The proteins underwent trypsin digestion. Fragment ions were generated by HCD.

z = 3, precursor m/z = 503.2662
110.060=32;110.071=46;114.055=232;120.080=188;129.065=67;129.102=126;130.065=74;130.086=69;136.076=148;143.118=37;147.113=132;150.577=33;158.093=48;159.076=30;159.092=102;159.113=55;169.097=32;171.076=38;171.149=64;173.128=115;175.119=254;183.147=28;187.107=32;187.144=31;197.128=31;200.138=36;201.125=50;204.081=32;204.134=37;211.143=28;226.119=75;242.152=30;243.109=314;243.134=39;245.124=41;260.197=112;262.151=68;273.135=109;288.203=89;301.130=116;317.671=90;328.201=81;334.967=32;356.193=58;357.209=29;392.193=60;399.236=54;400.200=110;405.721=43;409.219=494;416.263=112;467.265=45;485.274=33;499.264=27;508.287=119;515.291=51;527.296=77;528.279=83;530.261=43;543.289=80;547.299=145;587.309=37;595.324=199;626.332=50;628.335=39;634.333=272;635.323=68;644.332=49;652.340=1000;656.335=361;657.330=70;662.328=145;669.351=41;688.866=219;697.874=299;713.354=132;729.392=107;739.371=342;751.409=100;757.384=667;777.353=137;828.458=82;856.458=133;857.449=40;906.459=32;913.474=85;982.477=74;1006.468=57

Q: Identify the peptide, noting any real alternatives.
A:
1) (+42.01)-AGSRLETVGSVFSR, very strong

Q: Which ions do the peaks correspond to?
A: 175.119 = y1, 262.151 = y2, 409.219 = y3, 508.287 = y4, 595.324 = y5, 652.340 = y6, 751.409 = y7, 697.874 = y13^2, 114.055 = b1, 171.076 = b2, 527.296 = b5, 656.335 = b6, 757.384 = b7, 856.458 = b8, 913.474 = b9, 158.093 = y1-17, 245.124 = y2-17, 392.193 = y3-17, 634.333 = y6-18, 317.671 = y6-18^2, 688.866 = y13-18^2, 739.371 = b7-18, 729.392 = a7, 828.458 = a8, 159.113 = int. SV-28, 169.097 = int. SV-18, 187.107 = int. SV, 243.134 = int. LE, 399.236 = int. RLE, 120.080 = F immonium

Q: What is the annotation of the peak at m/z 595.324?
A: The ion y5 accounts for m/z 595.324: the last 5 residues (SVFSR), charge 1+.